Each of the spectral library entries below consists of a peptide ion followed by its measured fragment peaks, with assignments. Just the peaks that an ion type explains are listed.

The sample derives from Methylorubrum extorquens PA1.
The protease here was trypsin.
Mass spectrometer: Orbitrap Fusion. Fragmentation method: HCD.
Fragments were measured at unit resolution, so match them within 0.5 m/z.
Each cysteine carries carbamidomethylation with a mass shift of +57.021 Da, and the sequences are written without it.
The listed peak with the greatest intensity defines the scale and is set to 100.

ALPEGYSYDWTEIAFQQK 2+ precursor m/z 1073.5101
[136.2,25] [immonium Y] [157.1,32] [a2] [385.2,25] [y3-H2O] [550.3,67] [y4] [621.4,79] [y5]
[631.5,45] [b6] [718.3,41] [b7] [863.4,33] [y7] [964.6,57] [y8] [981.8,100] [y16^2]
[996.6,29] [b9] [1265.8,21] [y10] [1516.0,21] [y12]
ID confidence: 99%

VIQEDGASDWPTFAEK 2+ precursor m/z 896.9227
[120.1,25] [immonium F] [185.1,33] [a2] [213.1,40] [b2] [341.2,34] [b3] [347.1,29] [y3]
[470.2,16] [b4] [595.4,22] [y5] [692.4,77] [y6] [878.6,100] [y7] [879.5,17] [y7+i]
[887.8,41] [precursor-H2O^2] [993.4,31] [y8] [1080.5,67] [y9]
ID confidence: 99%